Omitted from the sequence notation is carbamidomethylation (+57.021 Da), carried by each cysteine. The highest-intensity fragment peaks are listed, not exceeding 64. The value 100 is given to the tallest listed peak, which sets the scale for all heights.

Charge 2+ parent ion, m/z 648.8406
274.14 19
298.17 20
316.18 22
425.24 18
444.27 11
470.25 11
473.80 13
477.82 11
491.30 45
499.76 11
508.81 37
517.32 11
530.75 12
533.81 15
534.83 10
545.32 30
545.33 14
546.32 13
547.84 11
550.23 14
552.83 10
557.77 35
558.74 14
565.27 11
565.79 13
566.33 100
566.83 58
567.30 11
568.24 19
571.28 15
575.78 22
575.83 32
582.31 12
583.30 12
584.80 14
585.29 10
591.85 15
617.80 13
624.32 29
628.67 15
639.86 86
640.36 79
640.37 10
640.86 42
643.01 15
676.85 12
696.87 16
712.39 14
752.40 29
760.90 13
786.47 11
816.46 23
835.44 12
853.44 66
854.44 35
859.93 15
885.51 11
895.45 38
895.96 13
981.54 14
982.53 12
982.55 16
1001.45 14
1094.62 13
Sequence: DSIKTKGKSADF
Confidence in the match: 0.99
Modified residues: none
Formula: C56H93N15O20
Intensity explained: 43%
Protein's organism: Homo sapiens
Observed mass: 1295.667 Da
Assignments: 566.33 b11++ | 639.86 parent-H2O++ | 853.44 y8 | 491.30 y9++ | 508.81 b10++ | 854.44 y8 iso1 | 545.32 b5 | 624.32 y6 | 752.40 y7 | 316.18 b3 | 298.17 b3-H2O | 712.39 b7-H2O | 981.54 y9 | 550.23 y5-NH3 | 1094.62 y10 | 835.44 y8-H2O | 547.84 y10++ | 567.30 y5 | 517.32 a5 | 444.27 b4

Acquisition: Sample from Homo sapiens. The sample: material: neural retina; clinical group: healthy (no visual impairment). Digestion protease: chymotrypsin. The measurements were made on timsTOF Pro 2. Expect fragment mass errors of up to 0.5 m/z.